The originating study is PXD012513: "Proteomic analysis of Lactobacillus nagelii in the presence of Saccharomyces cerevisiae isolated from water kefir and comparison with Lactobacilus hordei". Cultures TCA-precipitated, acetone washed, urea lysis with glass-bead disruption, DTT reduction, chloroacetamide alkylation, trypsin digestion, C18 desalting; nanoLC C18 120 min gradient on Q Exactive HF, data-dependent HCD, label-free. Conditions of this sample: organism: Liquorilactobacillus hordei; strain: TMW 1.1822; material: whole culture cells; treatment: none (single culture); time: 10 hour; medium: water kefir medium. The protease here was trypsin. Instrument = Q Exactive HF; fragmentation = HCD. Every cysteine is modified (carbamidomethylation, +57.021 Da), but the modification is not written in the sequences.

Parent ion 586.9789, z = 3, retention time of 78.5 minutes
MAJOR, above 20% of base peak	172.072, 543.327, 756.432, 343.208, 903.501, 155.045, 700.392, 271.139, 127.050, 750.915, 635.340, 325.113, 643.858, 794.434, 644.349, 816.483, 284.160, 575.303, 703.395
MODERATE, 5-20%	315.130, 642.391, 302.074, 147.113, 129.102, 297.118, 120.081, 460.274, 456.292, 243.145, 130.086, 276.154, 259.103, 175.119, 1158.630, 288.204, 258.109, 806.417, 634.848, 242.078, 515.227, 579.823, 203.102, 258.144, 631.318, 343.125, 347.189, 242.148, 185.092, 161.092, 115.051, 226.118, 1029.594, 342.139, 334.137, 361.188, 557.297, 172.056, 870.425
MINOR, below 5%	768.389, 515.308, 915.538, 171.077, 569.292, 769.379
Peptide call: GNSTLQENVIKDLAEK
Probability: 99%
Could also be: none
Molecular formula: C74H127N21O28
Monoisotopic mass: 1757.9159 Da
Explained intensity: 47%
Bonds covered: 14 of 15
Protein: 2,5-diketo-D-gluconic acid reductase (BSQ49_00090, A0A3S6QLN6)
Location: 193-208
Species: Liquorilactobacillus hordei
Neutral mass: 1757.915 Da
Order taken from the database: G1-N2
Peak annotations:
  129.102 y_1-H2O
  130.086 y_1-NH3
  147.113 y_1
  155.045 b_2-NH3
  172.072 b_2
  242.078 b_3-NH3
  242.148 internal LQ
  258.109 internal QE
  258.144 y_2-H2O
  259.103 b_3
  276.154 y_2
  342.139 b_4-H2O
  343.125 b_4-NH3
  347.189 y_3
  460.274 y_4
  557.297 y_5-H2O
  575.303 y_5
  579.823 y_10++
  634.848 y_11-H2O++
  635.340 y_11-NH3++
  643.858 y_11++
  700.392 y_12++
  703.395 y_6
  750.915 y_13++
  794.434 y_14++
  816.483 y_7
  915.538 y_8
  1029.594 y_9
  1158.630 y_10
Apparently also in the isolation window: GNVFNVSIPAR [z=2] - y_1 175.119, b_3 271.139, y_3 343.208, y_4 456.292, y_5 543.327, b_6 631.318, y_6 642.391, y_7 756.432, y_8 903.501